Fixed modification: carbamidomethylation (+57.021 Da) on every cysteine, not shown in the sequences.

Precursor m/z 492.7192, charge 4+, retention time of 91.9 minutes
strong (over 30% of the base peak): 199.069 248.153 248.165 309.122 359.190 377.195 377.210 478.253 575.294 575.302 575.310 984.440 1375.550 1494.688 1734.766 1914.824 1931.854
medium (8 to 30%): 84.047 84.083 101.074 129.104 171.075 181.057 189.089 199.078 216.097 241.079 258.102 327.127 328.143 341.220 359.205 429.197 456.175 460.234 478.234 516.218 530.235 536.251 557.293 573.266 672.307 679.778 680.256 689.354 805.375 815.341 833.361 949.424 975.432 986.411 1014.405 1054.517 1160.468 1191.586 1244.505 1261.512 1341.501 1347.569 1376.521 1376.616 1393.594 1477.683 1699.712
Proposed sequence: ESQESSEHHLDNPTETK (high, 99%)
Modifications: none | Elemental formula: C79H122N24O35 | Monoisotopic mass: 1966.8504 Da | Precursor mass error: -1.4 ppm | Matched intensity: 46% | Backbone bonds with an ion: 8 of 16 | Protein: Cag pathogenicity island protein (HP0527, Q75XH1) | Species: Helicobacter pylori | Measured neutral mass: 1966.848 Da
Fragment ions:
y2 248.165
y3 377.210
y4 478.253
y5 575.302
y6 689.354
y9 1054.517
y10 1191.586
y13 1494.688
b12 1393.594
y1-H2O 129.104
y3-H2O 359.190
y4-H2O 460.234
y5-H2O 557.293
y6-NH3 672.307
y13-NH3 1477.683
y15-NH3 1734.766
b2-H2O 199.069
b3-H2O 327.127
b4-H2O 456.175
b11-H2O 1261.512
b12-H2O 1375.550
b12-NH3 1376.521
a2 189.089
p²⁺ 984.440
internal-SQ 216.097

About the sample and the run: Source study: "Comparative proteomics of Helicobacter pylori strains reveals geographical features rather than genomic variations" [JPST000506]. Sample conditions: organism: Helicobacter pylori. Digestion: trypsin.